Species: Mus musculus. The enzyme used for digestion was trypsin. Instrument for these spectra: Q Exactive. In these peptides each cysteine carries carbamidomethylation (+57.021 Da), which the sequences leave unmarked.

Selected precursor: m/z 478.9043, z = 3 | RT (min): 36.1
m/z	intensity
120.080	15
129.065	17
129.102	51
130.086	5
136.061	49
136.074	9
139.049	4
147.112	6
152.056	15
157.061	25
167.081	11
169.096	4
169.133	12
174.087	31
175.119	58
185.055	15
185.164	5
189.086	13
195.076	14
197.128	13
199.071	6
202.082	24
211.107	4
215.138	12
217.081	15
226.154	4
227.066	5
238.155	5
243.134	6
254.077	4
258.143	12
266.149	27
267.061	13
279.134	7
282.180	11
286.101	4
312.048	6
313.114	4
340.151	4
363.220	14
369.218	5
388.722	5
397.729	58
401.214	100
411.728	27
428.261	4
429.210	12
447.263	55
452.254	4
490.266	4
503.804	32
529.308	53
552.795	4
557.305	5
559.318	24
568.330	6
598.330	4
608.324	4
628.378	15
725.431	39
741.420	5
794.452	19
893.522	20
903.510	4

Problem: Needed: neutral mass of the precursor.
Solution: 1433.691 Da; that is (m/z − 1.00728) times 3.

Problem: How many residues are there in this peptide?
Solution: 12 residues long.

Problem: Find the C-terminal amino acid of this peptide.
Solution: That is arginine (R).

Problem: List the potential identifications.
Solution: NSELVS(+79.97)PVKPER, very high

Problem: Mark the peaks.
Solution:
int. PV-28 169.133
a2 174.087
y1 175.119
b2-17 185.055
int. SE-28 189.086
int. PV 197.128
int. SE-18 199.071
b2 202.082
int. EL-28 215.138
int. SE 217.081
int. KP 226.154
int. EL 243.134
b3-18 313.114
y6^2 363.220
y7-98^2 397.729
y3 401.214
y8-98^2 447.263
y9-98^2 503.804
y4 529.308
y9^2 552.795
y10-98^2 568.330
y5 628.378
y6 725.431
y7-98 794.452
y8-98 893.522

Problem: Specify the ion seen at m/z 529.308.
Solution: You are looking at y4 at m/z 529.308, which corresponds to the last 4 residues (KPER), charge 1+.

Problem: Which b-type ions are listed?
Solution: b2.

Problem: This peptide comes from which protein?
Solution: G protein-regulated inducer of neurite outgrowth 1 (Gprin1, Q3UNH4), residues 364 to 375.

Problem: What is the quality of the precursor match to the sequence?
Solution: Taking 478.9045 as the calculated m/z, the error equals -0.3 ppm.